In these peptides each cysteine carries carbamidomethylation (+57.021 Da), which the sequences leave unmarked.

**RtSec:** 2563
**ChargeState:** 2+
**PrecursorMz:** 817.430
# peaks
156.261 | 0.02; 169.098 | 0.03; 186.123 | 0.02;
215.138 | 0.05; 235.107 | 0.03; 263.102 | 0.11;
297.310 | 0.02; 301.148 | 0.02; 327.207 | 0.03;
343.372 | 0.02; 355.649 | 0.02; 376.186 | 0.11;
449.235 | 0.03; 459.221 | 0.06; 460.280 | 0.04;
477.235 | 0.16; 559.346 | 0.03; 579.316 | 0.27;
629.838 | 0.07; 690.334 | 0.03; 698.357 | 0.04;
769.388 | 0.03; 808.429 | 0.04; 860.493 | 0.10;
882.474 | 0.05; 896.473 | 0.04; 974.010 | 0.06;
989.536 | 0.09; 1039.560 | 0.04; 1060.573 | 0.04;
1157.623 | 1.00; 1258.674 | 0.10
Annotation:
mz,ion
460.280,y4
559.346,y5
860.493,y8
989.536,y9
1060.573,y10
1157.623,y11
579.316,y11 2+
1258.674,y12
629.838,y12 2+
263.102,b2
376.186,b3
477.235,b4
459.221,b4-H2O
235.107,a2
808.429,precursor-H2O 2+
169.098,int(PA)
215.138,int(LT)
Proposed sequence: FDLTPAEGMIVAIEK - 0.99
Mods: none | Chemical formula: C74H120N16O23S | Monoisotopic mass: 1632.8433 Da | Explained intensity: 83% | Bonds covered: 8 of 14 | Taxon: Ferrimicrobium acidiphilum

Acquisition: The sample was obtained from Ferrimicrobium acidiphilum DSM 19497. The sample: strain: DSM 19497; material: cells. Cleavage enzyme: trypsin. Mass spectrometer: Orbitrap Fusion. Fragmentation method: HCD.